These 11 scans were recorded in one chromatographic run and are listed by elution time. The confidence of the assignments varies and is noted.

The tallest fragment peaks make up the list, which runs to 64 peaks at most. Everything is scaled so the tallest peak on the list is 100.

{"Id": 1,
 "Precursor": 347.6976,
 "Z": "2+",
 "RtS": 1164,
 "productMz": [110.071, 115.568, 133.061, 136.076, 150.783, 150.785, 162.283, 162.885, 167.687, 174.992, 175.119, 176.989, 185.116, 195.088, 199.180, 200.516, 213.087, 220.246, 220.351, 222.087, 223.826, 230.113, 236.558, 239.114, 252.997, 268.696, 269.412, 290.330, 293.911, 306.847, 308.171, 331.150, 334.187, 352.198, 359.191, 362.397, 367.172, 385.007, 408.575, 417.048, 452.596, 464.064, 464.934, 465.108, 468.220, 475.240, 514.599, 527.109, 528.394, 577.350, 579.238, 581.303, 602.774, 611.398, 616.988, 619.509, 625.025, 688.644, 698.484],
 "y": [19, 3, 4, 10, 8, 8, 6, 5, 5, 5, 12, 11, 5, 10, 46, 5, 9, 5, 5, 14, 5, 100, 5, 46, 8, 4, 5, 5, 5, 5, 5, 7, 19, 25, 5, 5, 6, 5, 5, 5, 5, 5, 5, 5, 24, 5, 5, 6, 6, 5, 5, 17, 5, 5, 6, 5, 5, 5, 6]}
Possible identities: not identified
Measured neutral mass: 693.381 Da

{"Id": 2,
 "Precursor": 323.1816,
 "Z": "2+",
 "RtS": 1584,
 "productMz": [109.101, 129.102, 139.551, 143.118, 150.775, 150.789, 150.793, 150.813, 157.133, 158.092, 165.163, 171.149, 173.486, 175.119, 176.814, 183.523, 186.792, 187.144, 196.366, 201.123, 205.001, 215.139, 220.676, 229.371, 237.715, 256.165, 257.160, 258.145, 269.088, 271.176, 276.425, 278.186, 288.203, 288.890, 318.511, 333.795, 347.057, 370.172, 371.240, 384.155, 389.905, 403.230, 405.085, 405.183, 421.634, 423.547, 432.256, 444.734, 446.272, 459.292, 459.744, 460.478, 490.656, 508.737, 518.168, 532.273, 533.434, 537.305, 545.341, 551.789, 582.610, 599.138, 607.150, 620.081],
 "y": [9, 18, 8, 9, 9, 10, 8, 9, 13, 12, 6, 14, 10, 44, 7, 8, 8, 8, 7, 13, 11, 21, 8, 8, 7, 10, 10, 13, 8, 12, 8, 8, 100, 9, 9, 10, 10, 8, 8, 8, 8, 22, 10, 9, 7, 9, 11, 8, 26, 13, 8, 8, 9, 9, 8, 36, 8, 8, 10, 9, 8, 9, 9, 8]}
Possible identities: not identified
Measured neutral mass: 644.349 Da

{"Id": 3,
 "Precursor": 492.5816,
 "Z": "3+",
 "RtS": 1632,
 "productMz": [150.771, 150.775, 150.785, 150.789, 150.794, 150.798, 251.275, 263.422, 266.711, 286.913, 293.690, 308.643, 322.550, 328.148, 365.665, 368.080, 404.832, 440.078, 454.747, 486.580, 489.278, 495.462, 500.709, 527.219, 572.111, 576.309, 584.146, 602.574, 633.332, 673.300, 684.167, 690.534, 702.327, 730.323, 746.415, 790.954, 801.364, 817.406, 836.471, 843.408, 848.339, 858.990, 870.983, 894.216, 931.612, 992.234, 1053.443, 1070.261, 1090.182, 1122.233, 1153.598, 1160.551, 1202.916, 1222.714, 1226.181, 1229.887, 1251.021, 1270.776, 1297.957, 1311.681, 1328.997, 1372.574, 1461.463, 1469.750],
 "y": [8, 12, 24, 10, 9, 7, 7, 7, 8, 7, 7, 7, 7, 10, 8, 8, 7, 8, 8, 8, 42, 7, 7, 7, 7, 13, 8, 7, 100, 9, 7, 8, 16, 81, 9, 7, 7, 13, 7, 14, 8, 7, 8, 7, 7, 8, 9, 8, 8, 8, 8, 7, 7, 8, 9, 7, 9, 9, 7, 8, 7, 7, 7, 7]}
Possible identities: no peptide assigned
Measured neutral mass: 1474.723 Da

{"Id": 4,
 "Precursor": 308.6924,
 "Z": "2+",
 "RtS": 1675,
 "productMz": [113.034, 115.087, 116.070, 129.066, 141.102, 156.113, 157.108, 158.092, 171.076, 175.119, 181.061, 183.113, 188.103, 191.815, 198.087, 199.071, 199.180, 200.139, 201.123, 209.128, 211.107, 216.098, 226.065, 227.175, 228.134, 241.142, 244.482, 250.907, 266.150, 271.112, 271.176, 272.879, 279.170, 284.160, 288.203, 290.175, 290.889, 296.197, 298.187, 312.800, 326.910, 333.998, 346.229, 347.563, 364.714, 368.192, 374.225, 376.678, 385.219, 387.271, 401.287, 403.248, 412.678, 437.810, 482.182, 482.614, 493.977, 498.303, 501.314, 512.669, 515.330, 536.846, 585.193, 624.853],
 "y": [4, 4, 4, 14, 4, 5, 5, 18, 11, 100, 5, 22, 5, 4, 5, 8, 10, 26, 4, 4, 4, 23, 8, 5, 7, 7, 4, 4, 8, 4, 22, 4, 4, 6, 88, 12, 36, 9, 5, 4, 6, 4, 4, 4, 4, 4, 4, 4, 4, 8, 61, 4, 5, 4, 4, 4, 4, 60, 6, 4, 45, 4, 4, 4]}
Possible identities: no peptide assigned
Measured neutral mass: 615.370 Da

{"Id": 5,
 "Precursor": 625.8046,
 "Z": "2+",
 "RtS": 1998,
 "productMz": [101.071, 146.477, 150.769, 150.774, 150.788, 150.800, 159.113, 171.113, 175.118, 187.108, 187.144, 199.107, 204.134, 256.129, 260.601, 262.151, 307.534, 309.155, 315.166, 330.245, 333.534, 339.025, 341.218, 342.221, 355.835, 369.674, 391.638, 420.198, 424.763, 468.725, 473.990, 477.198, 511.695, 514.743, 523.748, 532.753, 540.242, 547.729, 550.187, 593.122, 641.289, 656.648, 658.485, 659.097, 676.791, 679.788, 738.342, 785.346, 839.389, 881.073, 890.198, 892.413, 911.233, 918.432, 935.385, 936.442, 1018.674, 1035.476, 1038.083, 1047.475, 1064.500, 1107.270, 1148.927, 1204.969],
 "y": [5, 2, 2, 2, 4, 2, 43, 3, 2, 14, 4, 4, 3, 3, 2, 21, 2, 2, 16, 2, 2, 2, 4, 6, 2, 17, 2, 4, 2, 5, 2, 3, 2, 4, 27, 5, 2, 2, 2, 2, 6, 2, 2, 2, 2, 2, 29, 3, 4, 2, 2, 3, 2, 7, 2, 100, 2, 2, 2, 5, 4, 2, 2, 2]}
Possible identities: no confident match
Measured neutral mass: 1249.595 Da

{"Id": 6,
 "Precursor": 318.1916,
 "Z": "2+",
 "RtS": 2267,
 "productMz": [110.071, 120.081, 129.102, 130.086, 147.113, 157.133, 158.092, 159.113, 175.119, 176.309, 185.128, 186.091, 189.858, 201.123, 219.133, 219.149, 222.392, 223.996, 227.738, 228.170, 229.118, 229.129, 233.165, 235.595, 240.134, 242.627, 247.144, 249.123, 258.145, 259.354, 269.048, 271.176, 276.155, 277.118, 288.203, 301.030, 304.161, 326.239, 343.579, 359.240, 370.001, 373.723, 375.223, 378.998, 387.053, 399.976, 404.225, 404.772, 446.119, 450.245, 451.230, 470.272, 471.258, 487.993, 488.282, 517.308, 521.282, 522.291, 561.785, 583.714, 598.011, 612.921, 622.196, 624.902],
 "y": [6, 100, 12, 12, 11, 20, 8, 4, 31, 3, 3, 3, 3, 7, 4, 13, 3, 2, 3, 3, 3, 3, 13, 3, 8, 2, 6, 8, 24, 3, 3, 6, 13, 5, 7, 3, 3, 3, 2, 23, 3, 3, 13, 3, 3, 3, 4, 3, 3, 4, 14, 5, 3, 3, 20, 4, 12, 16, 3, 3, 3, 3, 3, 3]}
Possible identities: not identified
Measured neutral mass: 634.369 Da

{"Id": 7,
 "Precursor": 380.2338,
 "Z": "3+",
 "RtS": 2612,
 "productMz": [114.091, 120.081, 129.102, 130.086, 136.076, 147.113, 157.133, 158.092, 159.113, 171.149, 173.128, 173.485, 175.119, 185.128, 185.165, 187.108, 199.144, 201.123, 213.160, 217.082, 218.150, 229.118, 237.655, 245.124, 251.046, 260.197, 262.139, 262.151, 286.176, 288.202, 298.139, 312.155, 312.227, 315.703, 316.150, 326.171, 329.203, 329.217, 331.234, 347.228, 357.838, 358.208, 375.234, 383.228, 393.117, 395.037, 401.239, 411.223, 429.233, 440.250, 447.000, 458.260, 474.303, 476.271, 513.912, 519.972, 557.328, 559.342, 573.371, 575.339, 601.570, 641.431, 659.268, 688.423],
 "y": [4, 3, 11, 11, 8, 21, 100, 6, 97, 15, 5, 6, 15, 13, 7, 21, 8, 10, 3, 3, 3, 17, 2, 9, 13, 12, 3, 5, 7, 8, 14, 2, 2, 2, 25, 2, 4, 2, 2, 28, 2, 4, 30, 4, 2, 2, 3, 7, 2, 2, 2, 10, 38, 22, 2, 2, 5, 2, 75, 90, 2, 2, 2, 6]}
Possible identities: unidentified
Measured neutral mass: 1137.680 Da

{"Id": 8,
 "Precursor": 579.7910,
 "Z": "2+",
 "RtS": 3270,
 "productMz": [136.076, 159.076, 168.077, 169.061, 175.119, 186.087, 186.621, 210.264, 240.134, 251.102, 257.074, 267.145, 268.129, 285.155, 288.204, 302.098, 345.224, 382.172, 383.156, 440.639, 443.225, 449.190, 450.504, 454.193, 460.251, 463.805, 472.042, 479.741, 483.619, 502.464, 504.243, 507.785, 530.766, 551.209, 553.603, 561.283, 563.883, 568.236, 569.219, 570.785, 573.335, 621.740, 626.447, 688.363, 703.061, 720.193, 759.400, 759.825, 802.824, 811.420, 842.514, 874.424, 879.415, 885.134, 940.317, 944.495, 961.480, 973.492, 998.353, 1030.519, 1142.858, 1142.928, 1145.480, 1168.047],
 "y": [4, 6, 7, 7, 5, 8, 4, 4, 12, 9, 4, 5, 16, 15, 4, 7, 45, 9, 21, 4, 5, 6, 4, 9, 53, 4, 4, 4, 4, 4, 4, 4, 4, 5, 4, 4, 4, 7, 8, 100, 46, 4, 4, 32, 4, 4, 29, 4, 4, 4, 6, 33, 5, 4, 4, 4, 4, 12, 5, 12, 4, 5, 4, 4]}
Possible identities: unidentified
Measured neutral mass: 1157.567 Da

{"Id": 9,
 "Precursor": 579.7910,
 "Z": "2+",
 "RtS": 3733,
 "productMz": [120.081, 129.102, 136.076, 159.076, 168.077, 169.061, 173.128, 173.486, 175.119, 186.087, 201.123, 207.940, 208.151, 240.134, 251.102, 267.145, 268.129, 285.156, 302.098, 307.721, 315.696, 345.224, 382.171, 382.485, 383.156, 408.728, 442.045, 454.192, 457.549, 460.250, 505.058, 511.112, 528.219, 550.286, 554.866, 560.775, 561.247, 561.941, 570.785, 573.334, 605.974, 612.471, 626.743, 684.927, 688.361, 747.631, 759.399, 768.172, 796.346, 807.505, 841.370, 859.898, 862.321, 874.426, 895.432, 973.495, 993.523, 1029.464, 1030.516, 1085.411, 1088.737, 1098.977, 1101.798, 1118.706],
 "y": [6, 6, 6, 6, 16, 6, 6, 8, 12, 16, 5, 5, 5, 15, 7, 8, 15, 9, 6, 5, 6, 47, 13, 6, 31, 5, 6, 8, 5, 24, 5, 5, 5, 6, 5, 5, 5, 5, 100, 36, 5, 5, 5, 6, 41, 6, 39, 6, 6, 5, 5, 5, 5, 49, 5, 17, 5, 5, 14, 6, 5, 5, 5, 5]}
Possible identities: none found
Measured neutral mass: 1157.567 Da

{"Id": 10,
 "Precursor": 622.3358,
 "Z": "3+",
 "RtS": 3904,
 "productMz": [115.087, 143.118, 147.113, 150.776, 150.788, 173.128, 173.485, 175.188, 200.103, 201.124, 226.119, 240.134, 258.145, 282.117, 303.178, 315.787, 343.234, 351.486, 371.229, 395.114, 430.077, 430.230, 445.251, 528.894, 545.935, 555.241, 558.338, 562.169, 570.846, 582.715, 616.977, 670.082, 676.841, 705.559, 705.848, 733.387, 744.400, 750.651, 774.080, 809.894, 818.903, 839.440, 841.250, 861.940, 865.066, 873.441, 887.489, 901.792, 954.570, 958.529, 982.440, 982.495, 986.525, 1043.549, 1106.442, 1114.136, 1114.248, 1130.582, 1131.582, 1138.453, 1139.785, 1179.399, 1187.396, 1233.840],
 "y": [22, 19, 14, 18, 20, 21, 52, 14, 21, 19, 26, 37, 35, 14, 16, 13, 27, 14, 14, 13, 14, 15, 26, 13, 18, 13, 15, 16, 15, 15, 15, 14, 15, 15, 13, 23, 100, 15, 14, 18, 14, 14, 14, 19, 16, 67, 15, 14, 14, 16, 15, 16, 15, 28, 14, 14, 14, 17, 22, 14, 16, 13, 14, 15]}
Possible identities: no peptide assigned
Measured neutral mass: 1863.986 Da
A peptide near this m/z would explain some peaks: ISGLEGELAAQR, charge 2, m/z 622.34; its peaks: 201.124 b2+; 258.145 b3+; 303.178 y2+; 371.229 b4+; 445.251 y4+; 558.338 y5+; 744.400 y7+; 873.441 y8+; 986.525 y9+; 1043.549 y10+; 1130.582 y11+

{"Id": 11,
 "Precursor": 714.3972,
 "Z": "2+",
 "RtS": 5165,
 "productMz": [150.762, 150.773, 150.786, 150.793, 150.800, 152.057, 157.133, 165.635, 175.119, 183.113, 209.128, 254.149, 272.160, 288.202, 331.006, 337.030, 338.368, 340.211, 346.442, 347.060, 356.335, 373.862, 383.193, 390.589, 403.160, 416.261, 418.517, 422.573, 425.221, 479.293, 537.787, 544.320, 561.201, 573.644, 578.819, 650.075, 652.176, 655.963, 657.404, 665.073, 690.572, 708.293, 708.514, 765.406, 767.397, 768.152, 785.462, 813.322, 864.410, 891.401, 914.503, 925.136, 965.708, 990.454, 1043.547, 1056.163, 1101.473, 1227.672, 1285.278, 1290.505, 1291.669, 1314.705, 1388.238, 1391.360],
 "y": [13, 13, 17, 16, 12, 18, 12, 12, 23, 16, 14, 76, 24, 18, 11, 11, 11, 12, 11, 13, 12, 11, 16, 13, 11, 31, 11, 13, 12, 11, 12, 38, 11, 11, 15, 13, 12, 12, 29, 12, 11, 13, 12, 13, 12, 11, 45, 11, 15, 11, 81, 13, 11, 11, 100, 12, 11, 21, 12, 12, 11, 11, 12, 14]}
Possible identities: no reliable match
Measured neutral mass: 1426.780 Da

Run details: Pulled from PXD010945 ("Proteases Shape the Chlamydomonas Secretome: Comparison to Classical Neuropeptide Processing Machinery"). The sample material stems from Chlamydomonas reinhardtii. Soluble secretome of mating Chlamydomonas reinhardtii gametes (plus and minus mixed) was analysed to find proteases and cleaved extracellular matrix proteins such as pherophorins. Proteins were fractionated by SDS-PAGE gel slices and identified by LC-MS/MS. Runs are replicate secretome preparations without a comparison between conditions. The sample: material: soluble secretome of mating gametes; extract: SDS-PAGE gel slice, tryptic digest. Digest: trypsin. The measurements were made on Orbitrap Fusion.